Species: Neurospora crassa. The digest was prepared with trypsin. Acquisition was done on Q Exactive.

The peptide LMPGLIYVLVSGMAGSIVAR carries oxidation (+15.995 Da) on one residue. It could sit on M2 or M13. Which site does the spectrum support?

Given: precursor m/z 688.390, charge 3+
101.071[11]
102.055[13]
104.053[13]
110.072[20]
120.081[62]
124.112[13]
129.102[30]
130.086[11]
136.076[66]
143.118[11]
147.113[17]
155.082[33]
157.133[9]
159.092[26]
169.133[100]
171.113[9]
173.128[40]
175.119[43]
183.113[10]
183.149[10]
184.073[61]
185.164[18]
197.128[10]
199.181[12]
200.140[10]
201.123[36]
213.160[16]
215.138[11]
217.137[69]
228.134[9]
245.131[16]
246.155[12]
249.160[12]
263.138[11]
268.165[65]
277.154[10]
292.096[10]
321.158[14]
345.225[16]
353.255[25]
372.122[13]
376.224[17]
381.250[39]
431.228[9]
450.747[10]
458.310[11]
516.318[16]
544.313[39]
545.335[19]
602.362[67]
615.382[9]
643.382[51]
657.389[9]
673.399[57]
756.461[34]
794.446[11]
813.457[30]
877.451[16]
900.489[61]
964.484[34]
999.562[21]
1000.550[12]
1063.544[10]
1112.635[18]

The fragment evidence, b2+ at 245.131, y9+ at 877.451 and y10+ at 964.484, agrees with M13 but not with M2. Localized to M13: LMPGLIYVLVSGM[Oxidation]AGSIVAR.

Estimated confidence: probable, 90%
Fragment ions: M immonium = 104.05 | Y immonium = 136.08 | y1+ = 175.12 | a2+ = 217.14 | b2+ = 245.13 | y2+ = 246.16 | int. PGL = 268.17 | int. SGM[Oxidation] = 292.10 | y3+ = 345.23 | int. IYV = 376.22 | int. PGLI = 381.25 | y4+ = 458.31 | int. PGLIY = 544.31 | y5+ = 545.34 | y6+ = 602.36 | int. PGLIYV = 643.38 | y7+ = 673.40 | y9-CH4SO+ = 813.46 | y9+ = 877.45 | y10-CH4SO+ = 900.49 | y10+ = 964.48 | y11+ = 1063.54 | y12-CH4SO+ = 1112.64